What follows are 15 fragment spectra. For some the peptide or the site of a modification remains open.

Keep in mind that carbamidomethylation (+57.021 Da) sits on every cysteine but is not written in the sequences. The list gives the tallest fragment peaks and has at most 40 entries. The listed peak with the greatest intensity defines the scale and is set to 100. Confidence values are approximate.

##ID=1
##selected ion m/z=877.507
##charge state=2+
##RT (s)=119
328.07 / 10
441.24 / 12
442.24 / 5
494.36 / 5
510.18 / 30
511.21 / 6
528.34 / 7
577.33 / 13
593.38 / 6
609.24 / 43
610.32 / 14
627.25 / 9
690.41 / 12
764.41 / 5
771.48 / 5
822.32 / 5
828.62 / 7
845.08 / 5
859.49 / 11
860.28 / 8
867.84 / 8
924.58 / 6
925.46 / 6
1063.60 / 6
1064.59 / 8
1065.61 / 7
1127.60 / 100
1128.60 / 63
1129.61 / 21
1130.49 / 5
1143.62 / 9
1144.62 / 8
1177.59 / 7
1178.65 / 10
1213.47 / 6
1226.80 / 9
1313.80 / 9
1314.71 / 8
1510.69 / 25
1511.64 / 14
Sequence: [+42.0106]-VADLSVPQLVLSFVPK
How sure: probable, 85%
Alternatives: something unlisted (unlikely, 15%)
Elemental formula: C83H136N18O23
Monoisotopic mass: 1753.0026 Da
Backbone bonds with an ion: 6 of 15
Neutral mass: 1752.999 Da
Residues the ladder does not order: V1-D3, P7-V10, S12-K16
Peak annotations: y5 = 577.33, y6 = 690.41, y10 = 1127.60, y11 = 1226.80, y12 = 1313.80, b3 = 328.07, b4 = 441.24, b5 = 528.34, b6 = 627.25, b10 = 1064.59, b11 = 1177.59, b5-H2O = 510.18, b6-H2O = 609.24, b6-H2O M+1 = 610.32, y10 M+1 = 1128.60, y12 M+1 = 1314.71

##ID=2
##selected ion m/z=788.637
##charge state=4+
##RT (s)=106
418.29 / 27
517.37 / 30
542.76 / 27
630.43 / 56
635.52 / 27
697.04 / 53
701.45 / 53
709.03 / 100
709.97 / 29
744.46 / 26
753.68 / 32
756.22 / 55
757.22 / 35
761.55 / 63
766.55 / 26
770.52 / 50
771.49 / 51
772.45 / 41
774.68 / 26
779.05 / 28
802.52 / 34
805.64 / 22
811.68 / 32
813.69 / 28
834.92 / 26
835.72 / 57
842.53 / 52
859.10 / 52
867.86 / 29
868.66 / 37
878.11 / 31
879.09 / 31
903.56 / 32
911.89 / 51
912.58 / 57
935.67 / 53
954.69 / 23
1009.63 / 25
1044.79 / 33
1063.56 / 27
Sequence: LDGASLHFAPMEFPAVADFACTTALVEAAK as its M+1 isotope
How sure: confident, 99%
Elemental formula: C142H216N34O43S2
Monoisotopic mass: 3149.5202 Da
Backbone bonds with an ion: 14 of 29
Neutral mass: 3150.519 Da (M+1 peak)
Residues the ladder does not order: L1-A9, M11-E12, P14-V16, F19-A20, E27-K30
Peak annotations: y4 = 418.29, y5 = 517.37, y6 = 630.43, y7 = 701.45, y8 = 802.52, y9 = 903.56, y10 = 1063.56, y17 2+ = 867.86, b9 = 912.58, b10 = 1009.63, b12 2+ = 635.52, b13 2+ = 709.03, b16 2+ = 842.53, b17 2+ = 878.11, b18 2+ = 935.67, b20 2+ = 1044.79

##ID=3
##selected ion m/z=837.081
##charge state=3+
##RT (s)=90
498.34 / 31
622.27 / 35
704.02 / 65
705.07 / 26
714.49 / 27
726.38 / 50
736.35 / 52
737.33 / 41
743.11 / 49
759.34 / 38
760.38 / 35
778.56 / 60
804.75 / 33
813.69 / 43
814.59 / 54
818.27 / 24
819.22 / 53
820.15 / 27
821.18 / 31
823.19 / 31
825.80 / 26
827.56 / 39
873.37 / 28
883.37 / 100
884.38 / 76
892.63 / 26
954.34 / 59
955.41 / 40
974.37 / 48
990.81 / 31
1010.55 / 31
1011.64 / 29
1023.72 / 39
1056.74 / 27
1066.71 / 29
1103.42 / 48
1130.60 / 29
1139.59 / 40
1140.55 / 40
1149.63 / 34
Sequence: IVTALDIM[+15.9949]TEGPLGGAAFNNEFGR
How sure: probable, 90%
Elemental formula: C110H173N29O36S
Monoisotopic mass: 2508.2319 Da
Backbone bonds with an ion: 11 of 23
Neutral mass: 2508.221 Da
Residues the ladder does not order: I1-L5, D6-I7, G11-G14, N20-R24
Peak annotations: y5 = 622.27, y6 = 736.35, y7 = 883.37, y8 = 954.34, y14 2+ = 704.02, y16 2+ = 819.22, y17 2+ = 892.63, b5 = 498.34, b7 = 726.38, b8 = 873.37, b9 = 974.37, b10 = 1103.42, b14 2+ = 714.49, b15 2+ = 743.11, b16 2+ = 778.56, b22-H2O 2+ = 1130.60, y11 or b22 2+ = 1139.59, y8 M+1 = 955.41

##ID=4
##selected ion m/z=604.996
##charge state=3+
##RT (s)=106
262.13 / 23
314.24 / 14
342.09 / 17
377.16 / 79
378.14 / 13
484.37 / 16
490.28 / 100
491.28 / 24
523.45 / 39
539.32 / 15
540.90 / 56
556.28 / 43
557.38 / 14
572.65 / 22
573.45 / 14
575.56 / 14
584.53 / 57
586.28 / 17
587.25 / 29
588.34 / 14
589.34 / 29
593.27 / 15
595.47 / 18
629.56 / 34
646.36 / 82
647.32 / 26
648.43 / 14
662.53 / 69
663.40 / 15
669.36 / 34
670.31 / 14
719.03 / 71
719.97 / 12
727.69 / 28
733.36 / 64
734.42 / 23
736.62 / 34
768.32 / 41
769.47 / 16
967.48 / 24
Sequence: GGNIDVLVQALSGVLN[+0.9840]SR
How sure: confident, 98%
Elemental formula: C77H133N23O27
Monoisotopic mass: 1811.9741 Da
Backbone bonds with an ion: 11 of 17
Neutral mass: 1811.966 Da
Residues the ladder does not order: G1-I4, D5-V6, Q9-A10, S17-R18
Peak annotations: y2 = 262.13, y3 = 377.16, y4 = 490.28, y5 = 589.34, y6 = 646.36, y7 = 733.36, y10 2+ = 523.45, y12 2+ = 629.56, y14 2+ = 736.62, b4 = 342.09, b6 = 556.28, b7 = 669.36, b8 = 768.32, b10 = 967.48, b10 2+ = 484.37, b11 2+ = 540.90, b12 2+ = 584.53, b14 2+ = 662.53, b15 2+ = 719.03, b6-NH3 = 539.32, b12-H2O 2+ = 575.56, y3 M+1 = 378.14, y4 M+1 = 491.28, b6 M+1 = 557.38, y6 M+1 = 647.32, b7 M+1 = 670.31, y7 M+1 = 734.42, b8 M+1 = 769.47

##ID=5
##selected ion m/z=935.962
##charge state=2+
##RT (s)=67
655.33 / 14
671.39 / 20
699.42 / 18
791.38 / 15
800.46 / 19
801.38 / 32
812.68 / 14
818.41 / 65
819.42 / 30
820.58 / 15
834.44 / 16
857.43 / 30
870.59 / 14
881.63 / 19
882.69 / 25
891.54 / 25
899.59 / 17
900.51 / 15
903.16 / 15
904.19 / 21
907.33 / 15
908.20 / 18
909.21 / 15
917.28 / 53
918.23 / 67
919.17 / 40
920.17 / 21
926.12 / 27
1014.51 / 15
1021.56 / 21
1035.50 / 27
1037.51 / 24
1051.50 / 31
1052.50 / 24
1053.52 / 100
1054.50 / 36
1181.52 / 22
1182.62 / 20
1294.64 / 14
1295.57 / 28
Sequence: FVTDLNQPVSVYM[+31.9898]TPK
How sure: possible, 40%
Alternatives: something unlisted (possible, 60%)
Neutral mass: 1869.909 Da
Peak annotations: y5 = 671.39, y7 = 857.43, y9 = 1053.52, y10 = 1181.52, y11 = 1295.57, b7 = 818.41, b9 = 1014.51, y9-H2O = 1035.50, b7-H2O = 800.46, b7-NH3 = 801.38, b7 M+1 = 819.42, y9 M+1 = 1054.50

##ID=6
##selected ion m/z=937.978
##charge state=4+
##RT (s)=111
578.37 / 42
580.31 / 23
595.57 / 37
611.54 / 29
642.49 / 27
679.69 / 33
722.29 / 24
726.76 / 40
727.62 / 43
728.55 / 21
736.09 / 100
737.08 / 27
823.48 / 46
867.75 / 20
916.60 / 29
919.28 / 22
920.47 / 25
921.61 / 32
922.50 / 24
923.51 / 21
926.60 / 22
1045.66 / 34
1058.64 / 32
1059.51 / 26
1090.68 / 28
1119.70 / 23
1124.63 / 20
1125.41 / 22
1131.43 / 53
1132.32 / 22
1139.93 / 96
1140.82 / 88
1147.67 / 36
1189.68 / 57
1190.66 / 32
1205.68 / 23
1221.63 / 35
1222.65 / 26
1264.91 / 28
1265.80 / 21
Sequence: KASQNTIEAFGPLLPEFLGGSADLAPSNLTLW[+31.9898]SGSK
How sure: unlikely, 30%
Alternatives: something unlisted (likely, 70%)
Neutral mass: 3747.883 Da
Peak annotations: y10 = 1124.63, y11 = 1221.63, y11 2+ = 611.54, y22 2+ = 1139.93, b10 = 1090.68, b11 = 1147.67, b13 2+ = 679.69, b14 2+ = 736.09, b25 2+ = 1264.91, b9-NH3 = 926.60, a11 = 1119.70, y11 M+1 = 1222.65

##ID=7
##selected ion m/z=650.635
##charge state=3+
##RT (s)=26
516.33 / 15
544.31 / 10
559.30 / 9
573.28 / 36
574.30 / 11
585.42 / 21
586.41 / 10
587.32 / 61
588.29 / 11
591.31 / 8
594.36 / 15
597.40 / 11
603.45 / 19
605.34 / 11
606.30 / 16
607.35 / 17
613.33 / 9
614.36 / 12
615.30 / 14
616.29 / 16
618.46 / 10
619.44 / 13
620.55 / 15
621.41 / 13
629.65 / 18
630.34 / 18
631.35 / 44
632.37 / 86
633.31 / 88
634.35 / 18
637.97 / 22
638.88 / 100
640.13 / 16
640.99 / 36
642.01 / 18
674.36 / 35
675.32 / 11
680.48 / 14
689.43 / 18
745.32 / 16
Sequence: EKDEQQSSATTATGE[+14.0157]TPR
How sure: possible, 40%
Alternatives: something unlisted (possible, 60%)
Neutral mass: 1948.883 Da
Peak annotations: y4 = 516.33, y5 = 573.28, y6 = 674.36, y7 = 745.32, b11 2+ = 603.45, b12 2+ = 638.88, b13 2+ = 689.43, y5 M+1 = 574.30, y6 M+1 = 675.32

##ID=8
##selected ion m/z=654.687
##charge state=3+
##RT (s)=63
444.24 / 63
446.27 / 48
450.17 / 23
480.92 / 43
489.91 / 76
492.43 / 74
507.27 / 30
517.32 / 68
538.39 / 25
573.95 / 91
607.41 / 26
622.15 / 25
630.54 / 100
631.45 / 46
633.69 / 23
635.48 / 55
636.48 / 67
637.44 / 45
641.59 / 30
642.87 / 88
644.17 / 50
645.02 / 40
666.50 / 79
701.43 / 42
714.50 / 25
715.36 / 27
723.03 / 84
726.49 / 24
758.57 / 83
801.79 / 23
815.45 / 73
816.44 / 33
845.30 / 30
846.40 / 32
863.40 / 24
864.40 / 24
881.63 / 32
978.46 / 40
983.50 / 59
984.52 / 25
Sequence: HRDLLGATNPAN[+0.9840]ALAGTLR
How sure: likely, 75%
Alternatives: HRDLLGATNPANALAGTLR as its M+1 isotope (unlikely, 10%); HRDLLGATN[+0.9840]PANALAGTLR (unlikely, 10%)
Neutral mass: 1961.039 Da
Peak annotations (best match): y4 = 446.27, y5 = 517.32, y6 = 630.54, y7 = 701.43, y8 = 816.44, y9 2+ = 444.24, b8 = 864.40, b9 = 978.46, b9 2+ = 489.91, b10 2+ = 538.39, b11 2+ = 573.95, b14-H2O 2+ = 714.50, a5 = 607.41

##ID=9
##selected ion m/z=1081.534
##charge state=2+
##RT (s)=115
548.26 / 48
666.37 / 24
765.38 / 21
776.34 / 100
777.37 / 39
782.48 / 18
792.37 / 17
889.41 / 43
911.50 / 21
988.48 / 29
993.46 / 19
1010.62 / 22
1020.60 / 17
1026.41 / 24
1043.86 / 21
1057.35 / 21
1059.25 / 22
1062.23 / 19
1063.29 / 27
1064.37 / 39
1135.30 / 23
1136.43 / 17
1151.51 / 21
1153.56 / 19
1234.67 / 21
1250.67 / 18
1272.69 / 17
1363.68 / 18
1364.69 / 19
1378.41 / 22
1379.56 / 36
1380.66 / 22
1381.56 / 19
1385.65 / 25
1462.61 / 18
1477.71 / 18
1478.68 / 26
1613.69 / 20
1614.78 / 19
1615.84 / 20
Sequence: unknown
Neutral mass: 2161.053 Da

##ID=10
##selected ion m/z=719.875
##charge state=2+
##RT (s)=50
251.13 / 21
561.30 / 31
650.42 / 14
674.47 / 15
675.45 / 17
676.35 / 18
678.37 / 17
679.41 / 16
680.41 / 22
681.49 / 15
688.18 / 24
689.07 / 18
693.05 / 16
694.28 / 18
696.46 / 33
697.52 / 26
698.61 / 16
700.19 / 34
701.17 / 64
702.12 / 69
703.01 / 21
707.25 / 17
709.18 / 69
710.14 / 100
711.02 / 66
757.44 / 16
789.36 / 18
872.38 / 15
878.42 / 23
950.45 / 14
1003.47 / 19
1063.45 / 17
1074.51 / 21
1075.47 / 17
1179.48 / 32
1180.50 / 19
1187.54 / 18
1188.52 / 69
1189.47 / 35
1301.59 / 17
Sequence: HLNATIIN[+0.9840]EGDIK
How sure: confident, 98%
Elemental formula: C62H103N17O22
Monoisotopic mass: 1437.7464 Da
Backbone bonds with an ion: 8 of 12
Neutral mass: 1437.735 Da
Residues the ladder does not order: T5-I6, E9-D11, I12-K13
Peak annotations: y5 = 561.30, y6 = 676.35, y7 = 789.36, y9 = 1003.47, y10 = 1074.51, y11 = 1188.52, y12 = 1301.59, b2 = 251.13, b6 = 650.42, b8 = 878.42, b11 = 1179.48, y10 M+1 = 1075.47, b11 M+1 = 1180.50, y11 M+1 = 1189.47

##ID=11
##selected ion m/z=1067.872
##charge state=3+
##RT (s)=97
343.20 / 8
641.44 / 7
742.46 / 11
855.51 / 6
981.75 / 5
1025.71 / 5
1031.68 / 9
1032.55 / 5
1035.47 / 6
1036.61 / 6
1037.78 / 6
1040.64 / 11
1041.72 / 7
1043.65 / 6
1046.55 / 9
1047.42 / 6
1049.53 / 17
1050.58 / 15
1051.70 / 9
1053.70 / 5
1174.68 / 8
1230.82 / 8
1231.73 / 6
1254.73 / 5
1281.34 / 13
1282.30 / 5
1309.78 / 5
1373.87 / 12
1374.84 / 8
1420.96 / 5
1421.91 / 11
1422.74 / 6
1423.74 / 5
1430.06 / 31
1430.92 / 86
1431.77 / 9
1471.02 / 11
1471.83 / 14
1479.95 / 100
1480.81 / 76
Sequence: HIGPDAAQQQEMLN[+0.9840]AVGAESLNALTGQIVPK
How sure: unlikely, 20%
Alternatives: HIGPDAAQQ[+0.9840]QEMLNAVGAESLNALTGQIVPK (unlikely, 20%); HIGPDAAQQQ[+0.9840]EMLNAVGAESLNALTGQIVPK (unlikely, 20%); HIGPDAAQ[+0.9840]QQEMLNAVGAESLNALTGQIVPK (unlikely, 15%); something unlisted (unlikely, 25%)
These differ only in where the modification sits.
Neutral mass: 3200.594 Da
Peak annotations (best match): y3 = 343.20, y6 = 641.44, y7 = 742.46, y8 = 855.51, y10 = 1040.64, b10 = 1046.55, b19 2+ = 981.75, b24 2+ = 1230.82, b25 2+ = 1281.34, b26 2+ = 1309.78, b27 2+ = 1373.87, b28 2+ = 1430.06, b29 2+ = 1479.95, b29-H2O 2+ = 1471.02, y10 M+1 = 1041.72, b10 M+1 = 1047.42

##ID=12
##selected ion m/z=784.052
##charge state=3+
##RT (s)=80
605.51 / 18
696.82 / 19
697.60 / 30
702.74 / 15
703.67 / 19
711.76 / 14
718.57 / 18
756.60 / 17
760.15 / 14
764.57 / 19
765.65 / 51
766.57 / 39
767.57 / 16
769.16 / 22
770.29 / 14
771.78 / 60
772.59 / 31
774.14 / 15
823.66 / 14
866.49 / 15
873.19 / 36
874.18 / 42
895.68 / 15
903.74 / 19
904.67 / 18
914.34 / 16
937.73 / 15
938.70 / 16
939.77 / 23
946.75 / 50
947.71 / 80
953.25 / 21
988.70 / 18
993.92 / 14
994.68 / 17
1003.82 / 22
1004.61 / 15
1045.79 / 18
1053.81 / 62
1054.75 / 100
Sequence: IETLFTNDLDHGP[+15.9949]YISETLR
How sure: unlikely, 30%
Alternatives: IETLFTNDLDH[+15.9949]GPYISETLR (unlikely, 10%); something unlisted (possible, 60%)
These differ only in where the modification sits.
Neutral mass: 2349.134 Da
Peak annotations (best match): y5 = 605.51, y6 = 718.57, y8 = 994.68, y14 2+ = 823.66, y15 2+ = 874.18, y16 2+ = 947.71, y18 2+ = 1054.75

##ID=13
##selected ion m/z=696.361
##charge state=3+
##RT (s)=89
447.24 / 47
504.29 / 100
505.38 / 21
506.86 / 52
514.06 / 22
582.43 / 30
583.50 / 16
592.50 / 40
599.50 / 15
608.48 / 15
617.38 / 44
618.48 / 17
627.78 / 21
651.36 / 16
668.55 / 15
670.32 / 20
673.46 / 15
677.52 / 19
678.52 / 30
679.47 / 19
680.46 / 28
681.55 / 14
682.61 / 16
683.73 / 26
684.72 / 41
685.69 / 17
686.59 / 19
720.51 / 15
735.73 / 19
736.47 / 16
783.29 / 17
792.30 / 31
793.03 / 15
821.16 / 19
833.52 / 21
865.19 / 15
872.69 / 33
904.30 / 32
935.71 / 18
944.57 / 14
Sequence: TVAAM[+31.9898]DVLAPGIGEIIGGSQR
How sure: unlikely, 35%
Alternatives: something unlisted (likely, 65%)
Neutral mass: 2086.061 Da
Peak annotations: y4 = 447.24, y5 = 504.29, y6 = 617.38, y12 2+ = 592.50, y13 2+ = 627.78, y14 2+ = 684.72, y17 2+ = 872.69, b8 = 833.52, b16 2+ = 792.30, b17 2+ = 821.16, b14-H2O 2+ = 670.32, y5 M+1 = 505.38, y6 M+1 = 618.48

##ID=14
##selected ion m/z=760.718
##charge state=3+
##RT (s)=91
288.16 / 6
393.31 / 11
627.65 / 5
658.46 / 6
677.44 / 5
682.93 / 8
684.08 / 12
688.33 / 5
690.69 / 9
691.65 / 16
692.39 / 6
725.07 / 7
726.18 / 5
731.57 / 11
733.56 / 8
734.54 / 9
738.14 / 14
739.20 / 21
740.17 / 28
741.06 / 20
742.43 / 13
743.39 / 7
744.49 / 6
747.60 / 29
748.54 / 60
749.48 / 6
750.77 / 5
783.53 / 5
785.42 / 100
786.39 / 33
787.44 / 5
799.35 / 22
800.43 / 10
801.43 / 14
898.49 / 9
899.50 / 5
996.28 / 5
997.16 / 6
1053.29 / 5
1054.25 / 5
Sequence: unidentified
Neutral mass: 2279.132 Da

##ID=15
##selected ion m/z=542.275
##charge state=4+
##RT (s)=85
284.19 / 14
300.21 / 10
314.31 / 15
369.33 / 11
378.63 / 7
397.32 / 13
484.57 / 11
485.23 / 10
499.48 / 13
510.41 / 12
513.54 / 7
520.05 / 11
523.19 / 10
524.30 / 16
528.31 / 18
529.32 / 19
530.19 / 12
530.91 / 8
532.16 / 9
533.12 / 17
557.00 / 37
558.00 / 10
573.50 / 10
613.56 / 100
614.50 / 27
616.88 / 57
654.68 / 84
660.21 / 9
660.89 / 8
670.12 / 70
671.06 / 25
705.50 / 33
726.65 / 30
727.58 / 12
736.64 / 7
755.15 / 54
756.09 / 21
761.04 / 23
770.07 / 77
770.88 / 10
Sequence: DAINNVETYFEQRPDLLK as its M+1 isotope
How sure: probable, 90%
Elemental formula: C96H149N25O32
Monoisotopic mass: 2164.0800 Da
Backbone bonds with an ion: 5 of 17
Neutral mass: 2165.071 Da (M+1 peak)
Residues the ladder does not order: D1-I3, T8-Y9, F10-K18
Peak annotations: y9 2+ = 573.50, y11 2+ = 705.50, y12 2+ = 770.07, y12 3+ = 513.54, b3 = 300.21, b5 = 528.31, b7 2+ = 378.63

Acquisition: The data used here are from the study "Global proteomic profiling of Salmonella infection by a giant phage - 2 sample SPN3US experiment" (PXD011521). The study profiles the proteome of Salmonella enterica serovar Typhimurium cells infected with the giant phage SPN3US. It compares them with an uninfected culture at 20 minutes post infection. Each sample's gel lane was cut into six slices that were analysed separately. Cells pelleted and boiled in SDS buffer; SDS-PAGE with six gel slices per lane; TCEP reduction, iodoacetamide alkylation, trypsin digestion; label-free HPLC-ESI-MS/MS on an LTQ Orbitrap Velos Pro. The digesting enzyme was trypsin. The instrument used was LTQ Orbitrap Velos. Fragment masses are of low resolution, good to about 0.5 m/z.